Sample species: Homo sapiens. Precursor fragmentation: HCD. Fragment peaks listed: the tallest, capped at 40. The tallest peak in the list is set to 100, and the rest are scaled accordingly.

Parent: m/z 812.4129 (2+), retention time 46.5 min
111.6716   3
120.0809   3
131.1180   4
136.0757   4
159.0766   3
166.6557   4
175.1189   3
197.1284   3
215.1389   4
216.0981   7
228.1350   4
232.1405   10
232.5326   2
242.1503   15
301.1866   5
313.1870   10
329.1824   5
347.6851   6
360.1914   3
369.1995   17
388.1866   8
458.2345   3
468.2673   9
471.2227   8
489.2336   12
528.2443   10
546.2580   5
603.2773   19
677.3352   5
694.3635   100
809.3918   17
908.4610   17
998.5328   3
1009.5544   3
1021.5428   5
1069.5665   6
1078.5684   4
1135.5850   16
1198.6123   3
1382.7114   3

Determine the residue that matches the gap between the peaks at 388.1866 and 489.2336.
The distance between the peaks is 101.0470, which fits the residue mass of threonine (T), 101.0477.

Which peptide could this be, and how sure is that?
[-17.0265]-QYLTGGLVDPEVHGR (0.99)

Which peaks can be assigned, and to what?
immonium Y	136.0757
int(TG)	159.0766
y1	175.1189
int(LT-H2O)	197.1284
int(LT)	215.1389
int(TGG)	216.0981
int(GGL)	228.1350
y2	232.1405
int(LTGG)	329.1824
a3	360.1914
y3	369.1995
b3	388.1866
y4	468.2673
b4-H2O	471.2227
b4	489.2336
b5-H2O	528.2443
b5	546.2580
b6	603.2773
y6-NH3	677.3352
y6	694.3635
y7	809.3918
y8	908.4610
y9	1021.5428
y10	1078.5684
y11	1135.5850

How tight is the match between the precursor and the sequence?
Expected m/z 812.4099; deviation +3.7 ppm.

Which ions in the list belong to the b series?
b3, b4, b5 and b6.